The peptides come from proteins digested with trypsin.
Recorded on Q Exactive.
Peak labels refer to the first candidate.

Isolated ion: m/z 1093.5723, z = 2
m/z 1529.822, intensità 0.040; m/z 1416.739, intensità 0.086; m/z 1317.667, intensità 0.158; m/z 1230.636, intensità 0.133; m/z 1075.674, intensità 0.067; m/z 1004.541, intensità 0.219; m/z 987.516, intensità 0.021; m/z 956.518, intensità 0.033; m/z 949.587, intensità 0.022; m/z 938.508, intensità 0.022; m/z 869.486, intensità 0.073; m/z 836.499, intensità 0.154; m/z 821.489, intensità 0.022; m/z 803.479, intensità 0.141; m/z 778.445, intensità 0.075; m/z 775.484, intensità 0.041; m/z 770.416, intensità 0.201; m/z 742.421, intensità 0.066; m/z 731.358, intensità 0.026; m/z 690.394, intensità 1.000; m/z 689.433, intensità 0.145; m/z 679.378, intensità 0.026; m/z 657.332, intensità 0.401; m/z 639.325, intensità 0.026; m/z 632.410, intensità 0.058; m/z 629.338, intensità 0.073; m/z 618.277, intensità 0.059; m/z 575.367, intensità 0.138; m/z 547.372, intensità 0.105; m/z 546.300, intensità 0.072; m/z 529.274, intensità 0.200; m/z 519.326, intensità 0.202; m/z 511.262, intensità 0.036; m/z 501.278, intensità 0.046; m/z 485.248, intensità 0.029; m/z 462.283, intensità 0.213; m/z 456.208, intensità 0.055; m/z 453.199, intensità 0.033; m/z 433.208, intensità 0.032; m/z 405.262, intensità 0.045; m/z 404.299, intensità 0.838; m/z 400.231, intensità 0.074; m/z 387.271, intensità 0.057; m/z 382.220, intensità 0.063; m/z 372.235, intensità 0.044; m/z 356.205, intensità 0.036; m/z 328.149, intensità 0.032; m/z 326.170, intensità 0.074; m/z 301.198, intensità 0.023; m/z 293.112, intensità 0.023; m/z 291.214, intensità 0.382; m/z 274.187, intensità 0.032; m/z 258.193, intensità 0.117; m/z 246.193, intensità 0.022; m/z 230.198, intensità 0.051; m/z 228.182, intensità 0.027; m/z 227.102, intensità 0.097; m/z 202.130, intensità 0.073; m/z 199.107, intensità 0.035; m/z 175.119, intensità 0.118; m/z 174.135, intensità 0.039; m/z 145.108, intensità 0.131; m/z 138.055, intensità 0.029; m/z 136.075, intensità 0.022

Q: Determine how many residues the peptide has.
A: 18 residues in total.

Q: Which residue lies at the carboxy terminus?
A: Arginine, symbol R.

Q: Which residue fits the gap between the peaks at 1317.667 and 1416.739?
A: The observed gap, 99.072, agrees with the residue mass of valine (V), 99.068.

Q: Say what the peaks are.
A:
175.119	y1
274.187	y2
387.271	y3
679.378	y5
778.445	y6
1004.541	y8
1230.636	y10
1317.667	y11
1416.739	y12
1529.822	y13
202.130	b1
400.231	b3
529.274	b4
657.332	b5
770.416	b6
869.486	b7
956.518	b8
987.516	y8-NH3
382.220	b3-H2O
511.262	b4-H2O
639.325	b5-H2O
938.508	b8-H2O
174.135	a1
372.235	a3
501.278	a4
629.338	a5
742.421	a6
326.170	PEV internal
328.149	PTE internal
453.199	PEPE internal
456.208	PTEQ internal
618.277	PEVYE internal
731.358	PEVYEI internal
136.075	imm(Y)
145.108	whole tag

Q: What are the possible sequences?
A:
* [iTRAQ4plex]-GPTEQLVSPEPEVYEIVR (high, 99%)